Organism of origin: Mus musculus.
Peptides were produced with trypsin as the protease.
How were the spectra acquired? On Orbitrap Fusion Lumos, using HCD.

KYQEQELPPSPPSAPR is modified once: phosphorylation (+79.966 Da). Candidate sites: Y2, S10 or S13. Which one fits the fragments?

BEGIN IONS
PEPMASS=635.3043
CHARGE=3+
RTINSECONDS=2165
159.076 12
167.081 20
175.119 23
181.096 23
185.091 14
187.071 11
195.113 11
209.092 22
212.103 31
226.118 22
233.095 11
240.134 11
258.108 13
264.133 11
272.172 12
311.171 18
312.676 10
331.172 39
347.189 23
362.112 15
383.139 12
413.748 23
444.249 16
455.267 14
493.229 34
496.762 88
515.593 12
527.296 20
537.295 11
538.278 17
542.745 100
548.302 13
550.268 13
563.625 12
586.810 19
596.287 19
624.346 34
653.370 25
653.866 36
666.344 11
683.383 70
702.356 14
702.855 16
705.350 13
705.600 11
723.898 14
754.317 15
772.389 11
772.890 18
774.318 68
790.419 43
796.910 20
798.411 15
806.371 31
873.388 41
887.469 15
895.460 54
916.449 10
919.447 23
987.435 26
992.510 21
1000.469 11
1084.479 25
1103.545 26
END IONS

y6++ at 312.676, y5 at 527.296 and y6 at 624.346 can be matched with the modification on S10, but not with it on S13. A modification at S10 accounts for y9++ at 493.229, b6 at 806.371 and b7 at 919.447, whereas one at Y2 does not. The modification is placed on S10, which gives KYQEQELPPS(+79.97)PPSAPR.

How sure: high, 99%
Fragment annotation:
175.119 → y1
272.172 → y2
312.676 → y6++
347.189 → y7-H3PO4++
362.112 → int. PPS(+79.97)
493.229 → y9++
527.296 → y5
624.346 → y6
774.318 → y7-NH3
790.419 → y8-H3PO4
806.371 → b6
887.469 → y9-H3PO4
919.447 → b7